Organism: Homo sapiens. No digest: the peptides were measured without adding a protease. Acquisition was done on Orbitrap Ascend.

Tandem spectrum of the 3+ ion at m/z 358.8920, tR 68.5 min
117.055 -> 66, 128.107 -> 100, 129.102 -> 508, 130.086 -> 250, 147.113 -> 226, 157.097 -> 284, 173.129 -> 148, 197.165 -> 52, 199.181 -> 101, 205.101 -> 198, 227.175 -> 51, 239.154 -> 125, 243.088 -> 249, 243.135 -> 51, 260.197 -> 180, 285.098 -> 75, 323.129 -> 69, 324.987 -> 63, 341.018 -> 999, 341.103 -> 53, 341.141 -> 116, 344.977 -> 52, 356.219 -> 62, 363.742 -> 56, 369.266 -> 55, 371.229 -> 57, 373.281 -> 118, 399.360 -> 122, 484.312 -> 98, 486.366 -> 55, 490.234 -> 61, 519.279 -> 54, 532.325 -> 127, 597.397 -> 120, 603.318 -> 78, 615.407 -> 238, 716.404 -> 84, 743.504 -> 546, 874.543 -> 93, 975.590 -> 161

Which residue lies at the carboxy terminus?
K = lysine.

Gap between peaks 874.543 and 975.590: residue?
The gap amounts to 101.047; the matching residue is threonine (T) at residue mass 101.048.

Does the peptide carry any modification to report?
No reportable modification.

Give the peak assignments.
147.113 -> y1 +K | 260.197 -> y2 +L | 373.281 -> y3 +L | 486.366 -> y4 +I | 615.407 -> y5 +E | 743.504 -> y6 +K | 874.543 -> y7 +M | 975.590 -> y8 +T | 129.102 -> y1-H2O | 130.086 -> y1-NH3 | 597.397 -> y5-H2O | 363.742 -> y6-NH3++ | 173.129 -> a2 | 356.219 -> int. EIL | 371.229 -> int. KEI | 484.312 -> int. KEIL | 490.234 -> int. TMKE

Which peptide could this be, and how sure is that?
VTMKEILLK (99%)

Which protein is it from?
Target of rapamycin complex 2 subunit MAPKAP1 (MAPKAP1, Q9BPZ7), residues 299 to 307.

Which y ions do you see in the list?
y1, y2, y3, y4, y5, y6, y7 and y8.

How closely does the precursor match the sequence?
That is an error of +2.2 ppm, since the calculated m/z is 358.8912.